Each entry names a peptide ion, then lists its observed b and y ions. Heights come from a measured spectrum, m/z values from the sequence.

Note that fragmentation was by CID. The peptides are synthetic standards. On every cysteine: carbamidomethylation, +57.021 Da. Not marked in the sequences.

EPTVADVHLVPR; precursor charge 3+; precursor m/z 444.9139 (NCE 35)
175.119 ... 1 y1+
186.124 ... 1 y3++
227.103 ... 1 b2+
242.666 ... 1 y4++
272.172 ... 1 y2+
311.195 ... 2 y5++
328.150 ... 1 b3+
360.729 ... 14 y6++
371.240 ... 1 y3+
418.243 ... 25 y7++
427.219 ... 1 b4+
453.761 ... 100 y8++
484.324 ... 1 y4+
503.296 ... 8 y9++
531.285 ... 1 b10++
553.819 ... 17 y10++
579.811 ... 1 b11++
602.346 ... 1 y11++
613.283 ... 1 b6+
621.383 ... 1 y5+
712.351 ... 1 b7+
720.452 ... 1 y6+
835.478 ... 1 y7+
906.516 ... 1 y8+

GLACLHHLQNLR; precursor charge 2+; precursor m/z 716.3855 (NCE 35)
242.150 ... 3 b3+
288.203 ... 3 y2+
395.195 ... 4 b7++
402.181 ... 14 b4+
402.246 ... 14 y3+
459.257 ... 16 y7++
515.265 ... 11 b5+
530.305 ... 38 y4+
572.788 ... 6 b10++
595.814 ... 35 y9++
629.330 ... 11 b11++
631.333 ... 63 y10++
643.389 ... 58 y5+
652.324 ... 75 b6+
687.875 ... 51 y11++
780.448 ... 100 y6+
789.382 ... 31 b7+
902.466 ... 22 b8+
917.506 ... 75 y7+
1030.525 ... 33 b9+
1030.590 ... 33 y8+
1144.568 ... 7 b10+
1190.621 ... 7 y9+
1257.652 ... 13 b11+
1261.658 ... 3 y10+

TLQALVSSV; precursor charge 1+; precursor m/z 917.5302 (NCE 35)
292.150 ... 2 y3+
343.198 ... 7 b3+
391.219 ... 1 y4+
414.235 ... 8 b4+
504.303 ... 5 y5+
527.319 ... 38 b5+
575.340 ... 7 y6+
626.387 ... 100 b6+
703.398 ... 8 y7+
713.419 ... 30 b7+
800.451 ... 27 b8+

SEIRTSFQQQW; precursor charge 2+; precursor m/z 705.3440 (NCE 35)
205.097 ... 4 y1+
217.082 ... 2 b2+
294.161 ... 1 b5++
330.166 ... 2 b3+
333.156 ... 10 y2+
337.677 ... 1 b6++
411.211 ... 1 b7++
461.214 ... 10 y3+
475.241 ... 3 b8++
486.267 ... 21 b4+
539.270 ... 16 b9++
540.765 ... 1 y8++
587.315 ... 10 b5+
589.273 ... 15 y4+
597.307 ... 14 y9++
603.299 ... 100 b10++
674.347 ... 20 b6+
736.341 ... 8 y5+
821.415 ... 34 b7+
823.373 ... 5 y6+
924.421 ... 13 y7+
949.474 ... 47 b8+
1077.532 ... 32 b9+
1080.522 ... 5 y8+
1193.606 ... 2 y9+
1205.591 ... 18 b10+